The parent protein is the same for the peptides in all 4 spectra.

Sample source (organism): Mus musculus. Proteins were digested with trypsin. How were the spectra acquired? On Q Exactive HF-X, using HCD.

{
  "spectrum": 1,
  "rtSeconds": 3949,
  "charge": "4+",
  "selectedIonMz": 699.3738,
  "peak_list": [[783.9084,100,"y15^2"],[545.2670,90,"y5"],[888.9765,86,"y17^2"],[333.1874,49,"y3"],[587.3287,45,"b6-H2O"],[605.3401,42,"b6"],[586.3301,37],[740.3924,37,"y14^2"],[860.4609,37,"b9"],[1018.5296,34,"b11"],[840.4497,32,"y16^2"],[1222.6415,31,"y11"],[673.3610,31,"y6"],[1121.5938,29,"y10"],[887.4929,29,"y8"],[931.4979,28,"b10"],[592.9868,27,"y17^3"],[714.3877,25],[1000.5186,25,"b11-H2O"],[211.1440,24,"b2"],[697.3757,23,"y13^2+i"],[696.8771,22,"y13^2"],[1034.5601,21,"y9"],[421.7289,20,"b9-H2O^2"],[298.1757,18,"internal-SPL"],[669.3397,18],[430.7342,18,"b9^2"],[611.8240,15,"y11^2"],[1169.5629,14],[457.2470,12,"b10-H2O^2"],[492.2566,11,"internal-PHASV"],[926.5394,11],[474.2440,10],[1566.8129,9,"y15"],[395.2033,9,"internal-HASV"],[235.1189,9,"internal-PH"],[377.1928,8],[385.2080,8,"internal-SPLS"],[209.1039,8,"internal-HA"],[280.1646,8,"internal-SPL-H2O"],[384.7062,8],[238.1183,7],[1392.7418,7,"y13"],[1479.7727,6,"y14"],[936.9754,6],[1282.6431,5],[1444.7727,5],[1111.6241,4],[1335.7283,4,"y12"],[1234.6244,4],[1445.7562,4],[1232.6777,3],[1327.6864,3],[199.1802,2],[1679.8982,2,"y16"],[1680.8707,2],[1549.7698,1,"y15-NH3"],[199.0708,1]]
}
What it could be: {"LPHASVPSAASPLSSGLTSFTLKPDGTR": 0.99}

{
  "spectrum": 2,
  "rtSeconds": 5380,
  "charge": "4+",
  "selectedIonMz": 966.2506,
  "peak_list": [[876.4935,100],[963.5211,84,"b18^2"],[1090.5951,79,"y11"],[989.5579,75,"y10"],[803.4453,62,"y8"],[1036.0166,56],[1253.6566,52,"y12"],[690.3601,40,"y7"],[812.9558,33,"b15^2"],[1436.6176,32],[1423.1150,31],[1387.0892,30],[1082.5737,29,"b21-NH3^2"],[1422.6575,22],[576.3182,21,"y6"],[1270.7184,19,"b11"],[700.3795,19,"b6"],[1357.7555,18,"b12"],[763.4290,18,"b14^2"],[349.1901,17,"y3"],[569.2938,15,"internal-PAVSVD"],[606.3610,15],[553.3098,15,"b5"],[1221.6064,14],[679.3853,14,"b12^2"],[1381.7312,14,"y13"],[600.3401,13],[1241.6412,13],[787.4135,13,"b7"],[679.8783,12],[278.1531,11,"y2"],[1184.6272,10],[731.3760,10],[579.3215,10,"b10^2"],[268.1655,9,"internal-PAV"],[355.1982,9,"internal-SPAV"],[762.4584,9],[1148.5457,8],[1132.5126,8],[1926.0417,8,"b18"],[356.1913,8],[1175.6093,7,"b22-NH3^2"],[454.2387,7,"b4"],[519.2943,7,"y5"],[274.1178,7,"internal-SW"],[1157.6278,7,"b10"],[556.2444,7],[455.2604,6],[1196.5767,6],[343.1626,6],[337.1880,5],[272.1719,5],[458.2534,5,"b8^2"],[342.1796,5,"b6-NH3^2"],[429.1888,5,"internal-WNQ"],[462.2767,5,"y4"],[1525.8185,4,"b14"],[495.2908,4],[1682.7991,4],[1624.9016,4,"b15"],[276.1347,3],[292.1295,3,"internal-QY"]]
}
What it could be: {"RAPEVFSKELLSPAVSVDPASWNQYTSVLNGGLAMK": 0.99}
Another precursor seems to contribute: LQNVEQLPPDEIKELCQSVMPAGIDK, charge 3, m/z 965.49; its peaks: b3 356.1913, b4 455.2604, y6 600.3401, y7 731.3760, y11 1148.5457

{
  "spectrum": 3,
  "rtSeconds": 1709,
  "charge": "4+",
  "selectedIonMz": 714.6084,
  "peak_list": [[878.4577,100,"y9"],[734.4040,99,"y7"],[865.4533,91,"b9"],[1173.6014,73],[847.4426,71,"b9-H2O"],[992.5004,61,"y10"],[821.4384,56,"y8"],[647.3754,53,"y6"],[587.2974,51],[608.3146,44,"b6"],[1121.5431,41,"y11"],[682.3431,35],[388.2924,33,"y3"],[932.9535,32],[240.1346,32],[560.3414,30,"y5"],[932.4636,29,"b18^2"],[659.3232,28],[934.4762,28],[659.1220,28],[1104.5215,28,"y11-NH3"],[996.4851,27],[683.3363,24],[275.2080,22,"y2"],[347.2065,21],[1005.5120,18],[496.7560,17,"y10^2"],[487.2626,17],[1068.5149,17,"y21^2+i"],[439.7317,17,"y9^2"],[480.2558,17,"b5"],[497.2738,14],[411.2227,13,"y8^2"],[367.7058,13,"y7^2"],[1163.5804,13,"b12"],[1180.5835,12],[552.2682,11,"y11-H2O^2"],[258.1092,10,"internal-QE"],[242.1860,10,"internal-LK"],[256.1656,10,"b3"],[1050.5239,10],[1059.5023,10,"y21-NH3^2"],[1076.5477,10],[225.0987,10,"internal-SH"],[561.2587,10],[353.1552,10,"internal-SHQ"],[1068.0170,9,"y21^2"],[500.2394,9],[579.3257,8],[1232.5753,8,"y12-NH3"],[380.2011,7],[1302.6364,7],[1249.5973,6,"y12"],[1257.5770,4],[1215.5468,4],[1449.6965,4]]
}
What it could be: {"AALSHQLGSPSNKDSLQENGSSSGDLKK": 0.99}

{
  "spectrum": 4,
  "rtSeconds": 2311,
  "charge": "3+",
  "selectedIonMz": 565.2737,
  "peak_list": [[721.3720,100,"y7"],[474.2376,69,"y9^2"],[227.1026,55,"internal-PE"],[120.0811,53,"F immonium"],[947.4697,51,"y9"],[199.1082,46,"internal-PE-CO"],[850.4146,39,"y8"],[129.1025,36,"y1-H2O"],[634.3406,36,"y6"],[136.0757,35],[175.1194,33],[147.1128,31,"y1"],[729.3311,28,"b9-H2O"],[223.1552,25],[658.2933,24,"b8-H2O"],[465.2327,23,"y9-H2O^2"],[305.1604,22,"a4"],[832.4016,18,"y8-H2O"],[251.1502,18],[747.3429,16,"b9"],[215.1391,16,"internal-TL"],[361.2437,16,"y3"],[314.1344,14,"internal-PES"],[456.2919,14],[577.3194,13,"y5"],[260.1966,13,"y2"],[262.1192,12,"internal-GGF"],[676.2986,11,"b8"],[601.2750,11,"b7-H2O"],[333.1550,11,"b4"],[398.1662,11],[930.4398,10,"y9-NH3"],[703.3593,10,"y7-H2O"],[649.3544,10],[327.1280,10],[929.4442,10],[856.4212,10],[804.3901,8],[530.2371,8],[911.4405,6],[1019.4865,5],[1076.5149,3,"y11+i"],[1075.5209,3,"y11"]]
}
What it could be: {"AGGFQGTGAPESGSETLK": 0.99}

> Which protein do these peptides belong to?
Sal-like protein 4 (Sall4, Q8BX22).

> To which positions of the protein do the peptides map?
AALSHQLGSPSNKDSLQENGSSSGDLKK (114-141), LPHASVPSAASPLSSGLTSFTLKPDGTR (295-322), AGGFQGTGAPESGSETLK (540-557), RAPEVFSKELLSPAVSVDPASWNQYTSVLNGGLAMK (958-993).

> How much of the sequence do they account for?
110 of 1067 residues (10%).